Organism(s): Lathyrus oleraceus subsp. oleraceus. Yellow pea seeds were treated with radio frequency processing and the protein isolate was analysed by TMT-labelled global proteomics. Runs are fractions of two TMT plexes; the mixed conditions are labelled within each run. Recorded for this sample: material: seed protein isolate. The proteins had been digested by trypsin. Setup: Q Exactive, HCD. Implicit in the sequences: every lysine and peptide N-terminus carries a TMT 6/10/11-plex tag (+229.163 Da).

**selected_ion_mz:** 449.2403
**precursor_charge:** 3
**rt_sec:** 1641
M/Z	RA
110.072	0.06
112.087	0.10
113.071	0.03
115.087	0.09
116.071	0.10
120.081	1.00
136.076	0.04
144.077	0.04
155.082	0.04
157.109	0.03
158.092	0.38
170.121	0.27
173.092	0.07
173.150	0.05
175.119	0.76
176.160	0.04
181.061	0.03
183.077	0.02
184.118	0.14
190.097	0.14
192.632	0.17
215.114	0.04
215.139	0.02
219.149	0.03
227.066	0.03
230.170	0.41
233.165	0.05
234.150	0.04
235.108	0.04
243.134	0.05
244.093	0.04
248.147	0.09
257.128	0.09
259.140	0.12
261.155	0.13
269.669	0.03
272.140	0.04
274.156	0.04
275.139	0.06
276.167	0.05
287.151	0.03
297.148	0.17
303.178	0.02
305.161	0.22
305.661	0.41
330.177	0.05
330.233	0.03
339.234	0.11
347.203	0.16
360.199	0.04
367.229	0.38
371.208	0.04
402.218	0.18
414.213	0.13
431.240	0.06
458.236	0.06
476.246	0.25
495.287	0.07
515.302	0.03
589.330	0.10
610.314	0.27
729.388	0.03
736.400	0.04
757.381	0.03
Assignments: y1 = 175.119 | y2 = 276.167 | y3 = 347.203 | y4 = 476.246 | y5 = 589.330 | y6 = 736.400 | b1 = 367.229 | b1++ = 184.118 | b2 = 495.287 | b2++ = 248.147 | b3 = 610.314 | b3++ = 305.661 | b4 = 757.381 | y1-H2O = 157.109 | y1-NH3 = 158.092 | y2-NH3 = 259.140 | y3-NH3 = 330.177 | y4-H2O = 458.236 | b3-NH3++ = 297.148 | a1 = 339.234 | a4 = 729.388 | AT-H2O internal = 155.082 | AT internal = 173.092 | IE-CO internal = 215.139 | IE internal = 243.134 | QD internal = 244.093 | imm(H) = 110.072 | imm(R-NH3) = 112.087 | imm(F) = 120.081 | whole tag = 230.170
ID: HQDFIEATR 0.99
Mods: only the fixed ones; Formula: C56[13C]4H93N16[15N]O18; Calculated mass: 1344.6989 Da; Mass error: +0.1 ppm; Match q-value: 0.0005